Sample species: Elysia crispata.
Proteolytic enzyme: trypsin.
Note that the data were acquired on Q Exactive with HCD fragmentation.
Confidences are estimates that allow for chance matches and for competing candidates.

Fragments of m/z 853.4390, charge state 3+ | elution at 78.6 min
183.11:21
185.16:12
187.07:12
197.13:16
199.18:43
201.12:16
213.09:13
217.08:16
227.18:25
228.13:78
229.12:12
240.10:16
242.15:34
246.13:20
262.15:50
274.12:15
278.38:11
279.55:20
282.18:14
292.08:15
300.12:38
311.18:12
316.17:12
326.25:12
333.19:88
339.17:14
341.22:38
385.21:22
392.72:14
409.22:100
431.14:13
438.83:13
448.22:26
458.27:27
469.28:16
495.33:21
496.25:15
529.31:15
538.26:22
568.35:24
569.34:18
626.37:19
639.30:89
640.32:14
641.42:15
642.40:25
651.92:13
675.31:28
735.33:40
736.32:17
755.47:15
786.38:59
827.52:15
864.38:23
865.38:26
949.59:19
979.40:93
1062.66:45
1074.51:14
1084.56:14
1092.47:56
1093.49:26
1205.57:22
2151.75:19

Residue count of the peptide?
Residues: 23.

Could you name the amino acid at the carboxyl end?
K = lysine.

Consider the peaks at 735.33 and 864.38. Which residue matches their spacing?
Subtraction gives 129.05, which matches the residue mass of glutamate (E) (129.04).

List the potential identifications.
{"GAVIQVKPVGIMC[Carbamidomethyl]LIDEGETDWK": "99%"}

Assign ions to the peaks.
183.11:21 n/a
185.16:12 n/a
187.07:12 n/a
197.13:16 n/a
199.18:43 n/a
201.12:16 n/a
213.09:13 n/a
217.08:16 n/a
227.18:25 n/a
228.13:78 b3
229.12:12 n/a
240.10:16 n/a
242.15:34 n/a
246.13:20 n/a
262.15:50 n/a
274.12:15 n/a
278.38:11 n/a
279.55:20 n/a
282.18:14 n/a
292.08:15 n/a
300.12:38 n/a
311.18:12 n/a
316.17:12 y2-NH3
326.25:12 n/a
333.19:88 y2
339.17:14 n/a
341.22:38 b4
385.21:22 n/a
392.72:14 n/a
409.22:100 n/a
431.14:13 int DEGE
438.83:13 n/a
448.22:26 y3
458.27:27 n/a
469.28:16 b5
495.33:21 n/a
496.25:15 n/a
529.31:15 n/a
538.26:22 n/a
568.35:24 b6
569.34:18 n/a
626.37:19 n/a
639.30:89 n/a
640.32:14 n/a
641.42:15 n/a
642.40:25 n/a
651.92:13 n/a
675.31:28 n/a
735.33:40 y6
736.32:17 n/a
755.47:15 n/a
786.38:59 n/a
827.52:15 n/a
864.38:23 y7
865.38:26 n/a
949.59:19 b10
979.40:93 y8
1062.66:45 b11
1074.51:14 n/a
1084.56:14 n/a
1092.47:56 y9
1093.49:26 n/a
1205.57:22 y10
2151.75:19 n/a

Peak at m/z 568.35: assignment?
The identity of the m/z 568.35 peak is b6: the first 6 residues (GAVIQV), charge 1+.

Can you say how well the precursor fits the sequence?
From the calculated m/z, 853.4380, an error of +1.2 ppm follows.

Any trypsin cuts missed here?
It has none.